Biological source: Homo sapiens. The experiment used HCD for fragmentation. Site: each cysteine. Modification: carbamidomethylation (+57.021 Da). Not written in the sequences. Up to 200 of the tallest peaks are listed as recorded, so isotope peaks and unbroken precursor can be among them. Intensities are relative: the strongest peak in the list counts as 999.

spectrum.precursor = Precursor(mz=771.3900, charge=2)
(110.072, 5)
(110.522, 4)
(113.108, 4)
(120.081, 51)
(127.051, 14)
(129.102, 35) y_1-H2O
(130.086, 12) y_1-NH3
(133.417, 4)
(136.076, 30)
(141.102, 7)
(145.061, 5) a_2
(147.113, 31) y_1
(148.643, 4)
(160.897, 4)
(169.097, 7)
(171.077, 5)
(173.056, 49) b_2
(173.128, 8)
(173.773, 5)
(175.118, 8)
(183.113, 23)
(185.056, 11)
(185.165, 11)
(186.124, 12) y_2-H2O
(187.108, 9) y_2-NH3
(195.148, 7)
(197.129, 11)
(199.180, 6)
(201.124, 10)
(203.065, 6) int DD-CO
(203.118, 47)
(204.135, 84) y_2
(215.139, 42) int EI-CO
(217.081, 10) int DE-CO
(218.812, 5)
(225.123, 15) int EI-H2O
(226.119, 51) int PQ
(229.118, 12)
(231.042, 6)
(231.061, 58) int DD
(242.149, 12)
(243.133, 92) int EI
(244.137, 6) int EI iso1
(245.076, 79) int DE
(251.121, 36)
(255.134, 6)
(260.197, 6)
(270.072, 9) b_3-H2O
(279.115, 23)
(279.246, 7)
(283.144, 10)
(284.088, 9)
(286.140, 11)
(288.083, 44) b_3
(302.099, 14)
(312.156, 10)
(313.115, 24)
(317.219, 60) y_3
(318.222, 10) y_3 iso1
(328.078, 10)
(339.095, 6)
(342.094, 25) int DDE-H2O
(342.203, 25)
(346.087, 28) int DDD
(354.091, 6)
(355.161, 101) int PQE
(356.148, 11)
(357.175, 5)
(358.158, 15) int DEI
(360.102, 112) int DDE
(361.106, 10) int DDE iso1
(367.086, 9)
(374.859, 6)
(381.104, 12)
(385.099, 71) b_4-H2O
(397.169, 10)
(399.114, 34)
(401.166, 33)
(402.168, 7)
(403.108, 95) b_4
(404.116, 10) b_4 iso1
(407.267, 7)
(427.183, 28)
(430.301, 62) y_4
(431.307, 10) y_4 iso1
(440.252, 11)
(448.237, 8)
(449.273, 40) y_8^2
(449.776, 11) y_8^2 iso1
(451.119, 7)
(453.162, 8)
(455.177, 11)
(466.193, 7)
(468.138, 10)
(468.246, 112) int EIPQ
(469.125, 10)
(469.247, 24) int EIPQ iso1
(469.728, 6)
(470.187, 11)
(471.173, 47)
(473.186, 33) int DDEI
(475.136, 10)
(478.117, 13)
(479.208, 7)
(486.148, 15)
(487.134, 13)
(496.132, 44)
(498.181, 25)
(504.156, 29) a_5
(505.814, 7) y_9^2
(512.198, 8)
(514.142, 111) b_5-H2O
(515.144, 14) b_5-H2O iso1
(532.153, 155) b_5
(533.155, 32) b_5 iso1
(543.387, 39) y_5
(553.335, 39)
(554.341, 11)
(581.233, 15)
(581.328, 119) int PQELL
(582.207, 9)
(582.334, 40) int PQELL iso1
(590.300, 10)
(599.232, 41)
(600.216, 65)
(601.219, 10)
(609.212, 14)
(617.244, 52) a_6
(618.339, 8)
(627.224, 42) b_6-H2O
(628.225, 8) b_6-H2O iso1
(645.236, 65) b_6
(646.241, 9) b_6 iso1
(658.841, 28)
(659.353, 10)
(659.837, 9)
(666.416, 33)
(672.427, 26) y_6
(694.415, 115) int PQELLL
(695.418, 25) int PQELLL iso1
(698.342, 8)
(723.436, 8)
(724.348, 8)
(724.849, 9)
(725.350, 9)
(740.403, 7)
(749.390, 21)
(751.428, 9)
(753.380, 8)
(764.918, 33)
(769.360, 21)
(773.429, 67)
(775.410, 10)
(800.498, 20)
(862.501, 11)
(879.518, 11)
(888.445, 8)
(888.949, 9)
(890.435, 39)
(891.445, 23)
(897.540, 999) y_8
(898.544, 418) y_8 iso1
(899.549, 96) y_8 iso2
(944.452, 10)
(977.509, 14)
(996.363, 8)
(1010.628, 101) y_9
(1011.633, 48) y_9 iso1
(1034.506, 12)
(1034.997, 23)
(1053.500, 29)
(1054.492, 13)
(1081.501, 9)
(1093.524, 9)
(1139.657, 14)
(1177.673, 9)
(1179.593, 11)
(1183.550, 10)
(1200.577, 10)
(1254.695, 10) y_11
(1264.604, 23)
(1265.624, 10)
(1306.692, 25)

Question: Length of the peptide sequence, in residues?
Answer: 14 amino acid residues.

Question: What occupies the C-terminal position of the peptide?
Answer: The residue is lysine (K).

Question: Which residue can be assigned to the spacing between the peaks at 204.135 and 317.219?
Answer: A residue mass of 113.084, that of leucine or isoleucine (L/I), matches the observed gap of 113.084.

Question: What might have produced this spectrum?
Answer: GDDDEIPQELLLGK
Confidence: 99%

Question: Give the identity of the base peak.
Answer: m/z 897.540 is y_8: the last 8 residues (PQELLLGK), charge 1+.

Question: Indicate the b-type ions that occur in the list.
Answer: b2, b3, b4, b5 and b6.

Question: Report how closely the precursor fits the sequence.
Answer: The expected m/z is 771.3883, making the error +2.2 ppm.